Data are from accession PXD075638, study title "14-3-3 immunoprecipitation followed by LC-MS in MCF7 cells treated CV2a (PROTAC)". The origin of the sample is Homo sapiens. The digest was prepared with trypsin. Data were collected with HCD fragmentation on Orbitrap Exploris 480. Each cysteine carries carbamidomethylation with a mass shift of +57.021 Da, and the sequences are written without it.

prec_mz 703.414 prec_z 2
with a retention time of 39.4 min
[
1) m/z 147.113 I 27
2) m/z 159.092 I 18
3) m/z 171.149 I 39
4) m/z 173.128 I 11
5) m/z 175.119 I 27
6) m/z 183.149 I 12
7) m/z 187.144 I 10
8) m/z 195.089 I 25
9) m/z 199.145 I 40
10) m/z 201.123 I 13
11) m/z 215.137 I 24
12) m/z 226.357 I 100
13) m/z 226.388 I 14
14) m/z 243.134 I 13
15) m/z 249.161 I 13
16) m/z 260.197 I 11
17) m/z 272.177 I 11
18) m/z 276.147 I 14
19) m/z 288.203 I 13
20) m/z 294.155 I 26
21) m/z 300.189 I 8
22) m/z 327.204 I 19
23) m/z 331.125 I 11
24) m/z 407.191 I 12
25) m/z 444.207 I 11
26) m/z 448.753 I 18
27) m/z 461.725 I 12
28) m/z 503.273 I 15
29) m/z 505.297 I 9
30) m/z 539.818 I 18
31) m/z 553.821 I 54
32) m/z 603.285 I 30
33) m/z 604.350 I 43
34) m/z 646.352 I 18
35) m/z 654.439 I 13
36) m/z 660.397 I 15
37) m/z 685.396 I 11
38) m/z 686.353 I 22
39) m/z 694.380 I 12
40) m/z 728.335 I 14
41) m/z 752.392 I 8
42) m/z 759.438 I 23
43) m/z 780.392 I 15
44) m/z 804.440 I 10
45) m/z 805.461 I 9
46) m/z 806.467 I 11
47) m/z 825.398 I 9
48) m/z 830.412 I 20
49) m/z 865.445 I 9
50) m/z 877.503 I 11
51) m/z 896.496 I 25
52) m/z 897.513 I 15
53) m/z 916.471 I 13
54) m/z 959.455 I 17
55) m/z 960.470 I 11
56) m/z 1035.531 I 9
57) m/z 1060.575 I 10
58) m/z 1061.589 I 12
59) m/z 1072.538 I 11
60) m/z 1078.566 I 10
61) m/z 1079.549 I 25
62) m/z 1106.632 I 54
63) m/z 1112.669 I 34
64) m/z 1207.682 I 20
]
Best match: VVTPLHINLSGQK
Posterior probability: 99%
Calculated monoisotopic mass: 1404.8089 Da | Explained intensity: 31% | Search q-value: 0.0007 | Species: Homo sapiens | Stretches of unproven order: N8-Q12
Peak labels: 147.113 is y(1); 646.352 is y(6); 759.438 is y(7); 896.496 is y(8); 448.753 is y(8)^2; 505.297 is y(9)^2; 1106.632 is y(10); 553.821 is y(10)^2; 1207.682 is y(11); 604.350 is y(11)^2; 199.145 is b(2); 300.189 is b(3); 171.149 is a(2)